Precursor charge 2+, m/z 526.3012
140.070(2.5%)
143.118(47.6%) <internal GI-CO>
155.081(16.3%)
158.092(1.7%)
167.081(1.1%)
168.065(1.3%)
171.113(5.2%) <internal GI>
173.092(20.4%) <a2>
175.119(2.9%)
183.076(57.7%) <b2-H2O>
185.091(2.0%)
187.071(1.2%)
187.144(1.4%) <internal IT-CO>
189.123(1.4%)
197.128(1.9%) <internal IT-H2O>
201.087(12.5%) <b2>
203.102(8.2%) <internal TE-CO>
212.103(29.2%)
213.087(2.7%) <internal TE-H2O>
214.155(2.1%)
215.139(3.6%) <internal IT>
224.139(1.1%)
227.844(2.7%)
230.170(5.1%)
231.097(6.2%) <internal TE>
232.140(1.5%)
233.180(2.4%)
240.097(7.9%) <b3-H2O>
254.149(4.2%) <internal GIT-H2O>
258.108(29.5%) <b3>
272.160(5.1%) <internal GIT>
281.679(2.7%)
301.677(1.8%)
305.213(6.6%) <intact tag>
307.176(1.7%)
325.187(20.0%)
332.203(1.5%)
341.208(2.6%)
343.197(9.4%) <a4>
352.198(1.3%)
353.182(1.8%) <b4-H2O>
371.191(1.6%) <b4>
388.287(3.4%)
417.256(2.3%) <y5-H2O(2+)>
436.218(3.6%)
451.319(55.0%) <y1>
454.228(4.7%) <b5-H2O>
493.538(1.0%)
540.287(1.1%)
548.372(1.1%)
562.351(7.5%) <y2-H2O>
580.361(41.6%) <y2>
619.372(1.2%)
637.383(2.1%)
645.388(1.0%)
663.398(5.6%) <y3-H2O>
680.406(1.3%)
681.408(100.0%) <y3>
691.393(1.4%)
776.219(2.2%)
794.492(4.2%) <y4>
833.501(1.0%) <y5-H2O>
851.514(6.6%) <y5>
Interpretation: EAGITEK(tmtpro)
Posterior probability: 99%
Mods: a TMTpro tag on K7
Elemental formula: C39[13C]7H79N9[15N]2O16
Calculated monoisotopic mass: 1050.5882 Da
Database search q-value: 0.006
From protein: Triosephosphate isomerase (TPI1, P60174)
Protein's organism: Homo sapiens
Observed mass: 1050.588 Da
Stretches of unproven order: E1-A2

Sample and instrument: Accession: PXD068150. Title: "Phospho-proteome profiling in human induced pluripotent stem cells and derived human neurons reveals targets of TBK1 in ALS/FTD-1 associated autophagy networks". Species: Homo sapiens. Sample details: method: TMTpro 18-plex, Orbitrap HCD MS2. Protease: trypsin. The experiment used HCD for fragmentation.